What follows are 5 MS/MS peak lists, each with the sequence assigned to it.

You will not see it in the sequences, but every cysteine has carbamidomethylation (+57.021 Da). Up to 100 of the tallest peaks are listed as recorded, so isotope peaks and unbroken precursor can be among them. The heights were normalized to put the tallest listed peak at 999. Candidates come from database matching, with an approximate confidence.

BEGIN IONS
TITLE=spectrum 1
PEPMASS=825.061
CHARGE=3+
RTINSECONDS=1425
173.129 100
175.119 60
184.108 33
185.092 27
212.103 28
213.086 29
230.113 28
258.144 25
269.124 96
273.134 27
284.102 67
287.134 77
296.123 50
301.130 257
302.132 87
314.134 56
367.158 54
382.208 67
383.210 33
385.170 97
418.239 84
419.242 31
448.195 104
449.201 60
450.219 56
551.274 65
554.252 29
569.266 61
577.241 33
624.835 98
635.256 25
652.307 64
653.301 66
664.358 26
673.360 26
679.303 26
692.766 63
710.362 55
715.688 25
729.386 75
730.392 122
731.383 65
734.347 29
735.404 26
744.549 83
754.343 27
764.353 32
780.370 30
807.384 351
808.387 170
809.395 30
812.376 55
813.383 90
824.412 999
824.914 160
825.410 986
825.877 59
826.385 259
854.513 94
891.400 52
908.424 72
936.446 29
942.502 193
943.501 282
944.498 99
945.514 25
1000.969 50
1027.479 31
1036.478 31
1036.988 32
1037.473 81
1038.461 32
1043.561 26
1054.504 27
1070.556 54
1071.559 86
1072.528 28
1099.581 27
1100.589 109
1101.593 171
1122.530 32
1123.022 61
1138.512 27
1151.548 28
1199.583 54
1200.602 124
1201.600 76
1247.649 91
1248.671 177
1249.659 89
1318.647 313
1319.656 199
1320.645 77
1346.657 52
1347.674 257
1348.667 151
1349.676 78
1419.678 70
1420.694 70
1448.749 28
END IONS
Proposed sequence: QTTAAELDSHTPALEQQTTSSEK (prob. 0.99)
Chemical formula: C101H165N29O43
Backbone bonds with an ion: 12 of 22
Source protein: Methylcytosine dioxygenase TET2 (TET2, Q6N021)
Organism: Homo sapiens
Peaks accounted for: 1318.647 is y12, 1319.656 is y12+i, 385.170 is b4-NH3, 813.383 is y15-H2O^2, 1037.473 is y9, 908.424 is y8, 1420.694 is y13+i, 1419.678 is y13, 653.301 is b13-H2O^2, 551.274 is y5, 652.307 is y6, 1123.022 is y21^2+i, 569.266 is b11-H2O^2, 450.219 is y4, 314.134 is b3-NH3, 710.362 is y13^2, 812.376 is b8-H2O, 891.400 is y8-NH3, 1000.969 is y18^2, 1036.988 is y19^2+i, 1122.530 is y21^2, 1036.478 is y19^2, 1027.479 is y19-H2O^2, 780.370 is y7, 213.086 is b2-NH3, 936.446 is y17^2, 230.113 is b2, 212.103 is b2-H2O, 1138.512 is b11-NH3, 258.144 is y2-H2O

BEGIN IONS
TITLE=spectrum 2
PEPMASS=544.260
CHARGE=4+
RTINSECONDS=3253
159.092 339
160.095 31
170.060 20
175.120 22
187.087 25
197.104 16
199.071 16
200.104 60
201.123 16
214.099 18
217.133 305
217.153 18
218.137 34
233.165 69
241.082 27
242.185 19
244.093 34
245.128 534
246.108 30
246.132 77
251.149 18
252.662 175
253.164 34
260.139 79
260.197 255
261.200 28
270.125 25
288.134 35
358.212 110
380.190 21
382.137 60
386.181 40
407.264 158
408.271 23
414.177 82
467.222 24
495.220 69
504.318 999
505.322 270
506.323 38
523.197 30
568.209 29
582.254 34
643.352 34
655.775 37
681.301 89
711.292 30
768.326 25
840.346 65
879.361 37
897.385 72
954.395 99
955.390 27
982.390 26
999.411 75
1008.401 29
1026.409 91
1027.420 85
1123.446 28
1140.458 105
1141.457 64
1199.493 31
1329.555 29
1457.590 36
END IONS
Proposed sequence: SGTWWDEHLSEENVPFIK (prob. 0.90)
Chemical formula: C100H140N24O31
Backbone bonds with an ion: 5 of 17
Source protein: Large ribosomal subunit protein uL3m (MRPL3, P09001)
Organism: Homo sapiens
Peaks accounted for: 504.318 is y4, 245.128 is internal PF, 159.092 is immonium W, 217.133 is internal PF-CO, 505.322 is y4+i, 260.197 is y2, 252.662 is y4^2, 407.264 is y3, 358.212 is internal PFI, 414.177 is b4-H2O, 260.139 is internal TW-CO, 246.132 is internal PF+i, 495.220 is internal DEHL, 382.137 is internal DEH, 506.323 is y4+2i, 655.775 is b11-H2O^2, 1457.590 is b12, 288.134 is internal TW, 244.093 is internal EN, 253.164 is y4^2+i, 218.137 is internal PF-CO+i, 160.095 is immonium W+i, 246.108 is b3, 261.200 is y2+i, 270.125 is internal TW-H2O, 467.222 is internal EHLS, 408.271 is y3+i, 380.190 is internal EHL, 242.185 is y2-H2O, 251.149 is internal HL, 201.123 is internal LS

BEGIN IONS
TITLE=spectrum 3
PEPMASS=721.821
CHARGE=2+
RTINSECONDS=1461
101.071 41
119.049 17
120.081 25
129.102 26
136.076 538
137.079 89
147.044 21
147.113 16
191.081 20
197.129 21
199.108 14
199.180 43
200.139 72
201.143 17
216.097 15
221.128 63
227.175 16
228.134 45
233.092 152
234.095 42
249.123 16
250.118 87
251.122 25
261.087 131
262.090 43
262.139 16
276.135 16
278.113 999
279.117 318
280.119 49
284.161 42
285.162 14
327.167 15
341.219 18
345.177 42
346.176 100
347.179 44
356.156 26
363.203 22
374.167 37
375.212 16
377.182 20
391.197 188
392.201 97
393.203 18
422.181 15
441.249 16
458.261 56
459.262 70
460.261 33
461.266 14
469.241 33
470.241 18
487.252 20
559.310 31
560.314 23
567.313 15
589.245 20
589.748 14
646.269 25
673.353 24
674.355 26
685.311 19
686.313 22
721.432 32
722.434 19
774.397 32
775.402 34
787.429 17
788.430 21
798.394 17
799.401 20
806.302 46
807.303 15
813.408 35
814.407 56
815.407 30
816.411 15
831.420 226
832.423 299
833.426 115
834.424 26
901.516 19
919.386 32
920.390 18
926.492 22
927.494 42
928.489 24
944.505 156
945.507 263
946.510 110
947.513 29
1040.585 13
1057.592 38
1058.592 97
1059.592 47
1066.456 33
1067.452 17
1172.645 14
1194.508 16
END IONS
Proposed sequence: TFQFLCSHSCR (prob. 0.90)
Chemical formula: C61H91N19O18S2
Backbone bonds with an ion: 6 of 10
Source protein: Gem-associated protein 4 (GEMIN4, P57678)
Organism: Homo sapiens
Peaks accounted for: 221.128 is a2, 806.302 is y6, 101.071 is immonium Q, 1066.456 is y8, 919.386 is y7, 120.081 is immonium F, 646.269 is y5, 377.182 is b3, 589.245 is y9-NH3^2, 920.390 is y7+i, 1067.452 is y8+i, 1194.508 is y9, 249.123 is b2, 807.303 is y6+i, 422.181 is y3, 589.748 is y9-NH3^2+i

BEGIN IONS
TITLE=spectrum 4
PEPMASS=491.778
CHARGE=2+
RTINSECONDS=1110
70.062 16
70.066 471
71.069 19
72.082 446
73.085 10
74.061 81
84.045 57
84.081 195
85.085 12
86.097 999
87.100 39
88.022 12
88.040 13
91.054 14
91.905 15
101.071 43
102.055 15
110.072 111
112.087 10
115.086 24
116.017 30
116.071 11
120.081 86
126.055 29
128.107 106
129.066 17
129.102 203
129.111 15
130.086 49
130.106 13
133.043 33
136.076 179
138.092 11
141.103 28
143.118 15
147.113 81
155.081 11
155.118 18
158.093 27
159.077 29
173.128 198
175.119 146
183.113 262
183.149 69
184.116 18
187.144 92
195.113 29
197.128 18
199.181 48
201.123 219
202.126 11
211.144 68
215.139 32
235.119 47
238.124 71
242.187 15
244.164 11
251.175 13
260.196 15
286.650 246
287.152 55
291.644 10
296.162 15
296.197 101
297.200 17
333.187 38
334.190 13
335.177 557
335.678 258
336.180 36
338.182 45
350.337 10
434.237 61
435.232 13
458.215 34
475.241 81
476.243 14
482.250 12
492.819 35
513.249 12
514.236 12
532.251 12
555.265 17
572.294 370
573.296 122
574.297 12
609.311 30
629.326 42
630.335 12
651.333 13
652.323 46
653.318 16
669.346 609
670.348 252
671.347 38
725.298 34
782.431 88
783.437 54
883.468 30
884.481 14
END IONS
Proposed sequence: VTLPPHYR (prob. 0.99)
Chemical formula: C46H71N13O11
Backbone bonds with an ion: 6 of 7
Source protein: Large ribosomal subunit protein uL24m (MRPL24, Q96A35)
Organism: Homo sapiens
Peaks accounted for: 86.097 is immonium L/I, 669.346 is y5, 335.177 is y5^2, 70.066 is immonium P, 72.082 is immonium V, 572.294 is y4, 183.113 is b2-H2O, 335.678 is y5^2+i, 670.348 is y5+i, 286.650 is y4^2, 201.123 is b2, 173.128 is a2, 136.076 is immonium Y, 175.119 is y1, 573.296 is y4+i, 110.072 is immonium H, 296.197 is b3-H2O, 187.144 is internal TL-CO, 782.431 is y6, 475.241 is y3, 74.061 is immonium T, 183.149 is internal LP-CO, 211.144 is internal LP, 287.152 is y4^2+i, 783.437 is y6+i, 235.119 is internal PH, 652.323 is y5-NH3, 338.182 is y2, 87.100 is immonium L/I+i, 671.347 is y5+2i, 336.180 is y5^2+2i, 458.215 is y3-NH3, 215.139 is internal TL, 195.113 is internal PP, 158.093 is y1-NH3, 71.069 is immonium P+i, 197.128 is internal TL-H2O, 184.116 is b2-H2O+i, 555.265 is y4-NH3, 297.200 is b3-H2O+i, 476.243 is y3+i, 574.297 is y4+2i, 202.126 is b2+i, 112.087 is immonium R-NH3, 73.085 is immonium V+i

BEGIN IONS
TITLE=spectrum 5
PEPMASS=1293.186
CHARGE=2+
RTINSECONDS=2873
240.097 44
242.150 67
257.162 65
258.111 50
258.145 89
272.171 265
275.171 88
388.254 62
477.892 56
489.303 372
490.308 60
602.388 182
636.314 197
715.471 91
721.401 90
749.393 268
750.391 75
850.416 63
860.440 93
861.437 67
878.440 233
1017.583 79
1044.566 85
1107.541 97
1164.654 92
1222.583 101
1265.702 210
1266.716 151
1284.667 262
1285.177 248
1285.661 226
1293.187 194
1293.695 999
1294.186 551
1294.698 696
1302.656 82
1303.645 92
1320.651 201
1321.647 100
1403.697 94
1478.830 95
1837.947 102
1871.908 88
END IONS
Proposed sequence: EQLQHLETQNVTFSSQILTLQK (prob. 0.99)
Chemical formula: C113H185N31O38
Backbone bonds with an ion: 13 of 21
Source protein: Protein Daple (CCDC88C, Q9P219)
Organism: Homo sapiens
Peaks accounted for: 489.303 is y4, 749.393 is b6, 1284.667 is parent-NH3^2, 1285.177 is parent-NH3^2+i, 878.440 is b7, 1265.702 is y11, 1320.651 is b11, 636.314 is b5, 1293.187 is parent^2, 602.388 is y5, 1266.716 is y11+i, 1321.647 is b11+i, 1107.541 is b9, 1478.830 is y13, 1403.697 is b12-H2O, 1164.654 is y10, 715.471 is y6, 721.401 is a6, 258.145 is y2-NH3, 275.171 is y2, 1302.656 is b11-H2O, 1017.583 is y9, 750.391 is b6+i, 242.150 is internal QL, 257.162 is y2-H2O, 388.254 is y3, 490.308 is y4+i, 258.111 is b2, 240.097 is b2-H2O

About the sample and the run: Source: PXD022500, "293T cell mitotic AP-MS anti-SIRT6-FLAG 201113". Species: Homo sapiens. Conditions of this sample: strain: HEK293T; material: cells; treatment: paclitaxel (mitotic arrest); time: mitosis; medium: DMEM with 10% fetal bovine serum; extract: anti-FLAG immunoprecipitation, in-gel digest. The protease used was trypsin. Precursors were fragmented using HCD; instrument: Q Exactive HF.